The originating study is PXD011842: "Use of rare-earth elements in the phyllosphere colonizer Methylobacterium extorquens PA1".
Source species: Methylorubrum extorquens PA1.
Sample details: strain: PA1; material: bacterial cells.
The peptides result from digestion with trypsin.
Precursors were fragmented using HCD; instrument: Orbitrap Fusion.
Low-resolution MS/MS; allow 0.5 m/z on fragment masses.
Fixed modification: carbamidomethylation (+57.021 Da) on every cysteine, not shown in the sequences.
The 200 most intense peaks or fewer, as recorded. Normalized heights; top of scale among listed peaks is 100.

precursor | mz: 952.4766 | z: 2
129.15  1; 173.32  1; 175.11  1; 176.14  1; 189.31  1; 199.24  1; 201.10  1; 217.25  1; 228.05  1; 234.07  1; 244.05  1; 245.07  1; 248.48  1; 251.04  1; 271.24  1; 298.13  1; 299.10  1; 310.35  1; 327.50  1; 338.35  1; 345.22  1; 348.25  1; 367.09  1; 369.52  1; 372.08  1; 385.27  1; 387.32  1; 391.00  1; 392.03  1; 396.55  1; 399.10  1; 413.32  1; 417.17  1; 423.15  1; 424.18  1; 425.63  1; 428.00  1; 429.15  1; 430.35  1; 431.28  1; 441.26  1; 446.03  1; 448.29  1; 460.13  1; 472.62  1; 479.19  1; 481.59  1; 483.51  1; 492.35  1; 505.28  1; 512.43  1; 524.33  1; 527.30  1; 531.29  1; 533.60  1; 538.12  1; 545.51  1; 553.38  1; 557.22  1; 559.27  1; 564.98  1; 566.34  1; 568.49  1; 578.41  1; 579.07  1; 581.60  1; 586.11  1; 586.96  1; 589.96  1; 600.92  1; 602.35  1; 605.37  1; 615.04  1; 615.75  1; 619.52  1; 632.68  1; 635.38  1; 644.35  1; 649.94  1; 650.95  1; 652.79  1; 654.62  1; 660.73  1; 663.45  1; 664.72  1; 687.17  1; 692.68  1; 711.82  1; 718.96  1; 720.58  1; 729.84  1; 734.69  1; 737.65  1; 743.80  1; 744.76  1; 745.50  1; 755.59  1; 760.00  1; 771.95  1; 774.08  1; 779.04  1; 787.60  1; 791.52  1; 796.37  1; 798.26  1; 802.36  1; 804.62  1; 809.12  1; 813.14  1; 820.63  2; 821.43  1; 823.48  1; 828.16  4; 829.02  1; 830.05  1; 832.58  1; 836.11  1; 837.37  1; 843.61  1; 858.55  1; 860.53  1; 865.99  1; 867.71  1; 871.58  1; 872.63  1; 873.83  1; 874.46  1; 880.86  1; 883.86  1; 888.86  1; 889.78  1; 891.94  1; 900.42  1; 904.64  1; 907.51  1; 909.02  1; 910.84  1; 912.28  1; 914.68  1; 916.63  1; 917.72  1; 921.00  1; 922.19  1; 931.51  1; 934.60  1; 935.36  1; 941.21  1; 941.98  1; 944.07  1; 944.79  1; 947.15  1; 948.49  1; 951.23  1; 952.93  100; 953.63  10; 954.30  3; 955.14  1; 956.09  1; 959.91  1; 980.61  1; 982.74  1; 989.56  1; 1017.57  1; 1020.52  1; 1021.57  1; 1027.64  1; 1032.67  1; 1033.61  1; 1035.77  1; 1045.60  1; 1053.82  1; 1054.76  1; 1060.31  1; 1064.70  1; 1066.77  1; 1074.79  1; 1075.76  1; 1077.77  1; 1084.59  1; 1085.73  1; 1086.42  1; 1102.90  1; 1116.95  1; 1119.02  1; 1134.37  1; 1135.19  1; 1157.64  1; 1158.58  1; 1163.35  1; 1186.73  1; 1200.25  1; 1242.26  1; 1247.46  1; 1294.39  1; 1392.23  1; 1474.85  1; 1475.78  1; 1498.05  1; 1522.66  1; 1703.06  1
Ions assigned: 175.11 [y1]; 399.10 [b4-H2O]; 413.32 [y4-NH3]; 417.17 [b4]; 430.35 [y4]; 559.27 [y5]; 744.76 [y13(2+)]; 820.63 [y7]; 872.63 [b8]; 873.83 [b8 M+1]; 935.36 [y8]; 1032.67 [y9]; 1084.59 [b10]; 1474.85 [b13]
Best hit: GCAQSVLRPDFNEAAIR - very likely
Modified residues: only the fixed ones | Elemental formula: C80H130N26O26S | Calculated mass: 1902.9370 Da | Mass error: +0.8 ppm | Intensity explained: 5% | Order not fixed by the main ion series: G1-Q4, S5-R8, F11-N12, A14-I16